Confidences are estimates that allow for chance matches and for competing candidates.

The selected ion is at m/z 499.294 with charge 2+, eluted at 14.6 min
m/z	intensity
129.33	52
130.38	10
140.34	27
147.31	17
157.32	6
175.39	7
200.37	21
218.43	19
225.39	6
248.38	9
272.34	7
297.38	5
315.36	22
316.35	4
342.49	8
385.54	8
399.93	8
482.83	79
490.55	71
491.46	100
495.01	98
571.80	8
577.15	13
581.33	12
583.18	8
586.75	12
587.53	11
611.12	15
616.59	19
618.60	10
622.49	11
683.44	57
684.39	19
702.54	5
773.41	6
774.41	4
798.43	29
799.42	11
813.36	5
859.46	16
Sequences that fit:
1. AKDPSVRPK (very high, 98%)
PTMs: none; Intensity explained: 40%; Bond coverage: 4 of 8; Protein's organism: Mus musculus; Neutral mass: 996.573 Da
What each peak is:
y1: 147.31
y5: 586.75
y6: 683.44
y6++: 342.49
y7: 798.43
y7++: 399.93
b2: 200.37
b3: 315.36
y1-H2O: 129.33
b3-H2O: 297.38
b6-NH3: 581.33
prec-H2O++: 490.55
y6 iso1: 684.39
y7 iso1: 799.42

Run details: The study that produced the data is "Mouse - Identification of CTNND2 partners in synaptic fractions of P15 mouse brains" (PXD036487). In terms of species, the sample is from Mus musculus. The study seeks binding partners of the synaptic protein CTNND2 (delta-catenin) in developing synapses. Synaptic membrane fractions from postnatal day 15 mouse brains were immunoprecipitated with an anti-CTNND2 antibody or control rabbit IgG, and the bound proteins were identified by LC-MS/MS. The sample was digested using trypsin. Instrument = Orbitrap Fusion; fragmentation = HCD. Fragments were measured at unit resolution, so match them within 0.5 m/z.